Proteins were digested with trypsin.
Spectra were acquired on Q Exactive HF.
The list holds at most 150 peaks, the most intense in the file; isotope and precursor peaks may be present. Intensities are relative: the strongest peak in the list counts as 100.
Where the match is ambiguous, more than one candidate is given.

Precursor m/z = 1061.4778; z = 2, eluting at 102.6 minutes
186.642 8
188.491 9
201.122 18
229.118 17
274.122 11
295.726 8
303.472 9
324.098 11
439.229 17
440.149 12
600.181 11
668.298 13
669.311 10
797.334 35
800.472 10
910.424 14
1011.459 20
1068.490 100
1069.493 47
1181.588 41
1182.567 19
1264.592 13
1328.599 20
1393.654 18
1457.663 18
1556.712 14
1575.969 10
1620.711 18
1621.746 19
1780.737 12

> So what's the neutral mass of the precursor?
It is 2120.941 Da, since (m/z − 1.00728) × 2 gives that value.

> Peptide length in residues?
17 residues in total.

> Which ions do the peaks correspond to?
y3 +TYR: 439.229
y5 +ND: 668.298
y6 +E: 797.334
y7 +I: 910.424
y8 +T: 1011.459
y9 +G: 1068.490
y10 +L: 1181.588
y11 +M(+15.99): 1328.599
y12 +E: 1457.663
y13 +Y: 1620.711
y14 +C(+57.02): 1780.737
b2 +EV: 229.118
y12-CH4SO: 1393.654
y13-CH4SO: 1556.712
a2: 201.122
int LC(+57.02): 274.122
int C(+57.02)Y: 324.098
int YEM(+15.99): 440.149
int C(+57.02)YEM(+15.99): 600.181
y9 13C: 1069.493

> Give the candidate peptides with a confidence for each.
EVLC(+57.02)YEM(+15.99)LGTIENDTYR
Confidence in the match: confident

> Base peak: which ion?
The peak at m/z 1068.490 is the ion y9, which here means the last 9 residues (GTIENDTYR), charge 1+.

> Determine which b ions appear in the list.
b2.

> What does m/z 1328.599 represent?
The annotation at m/z 1328.599 is y11, which stands for the last 11 residues (MLGTIENDTYR), charge 1+.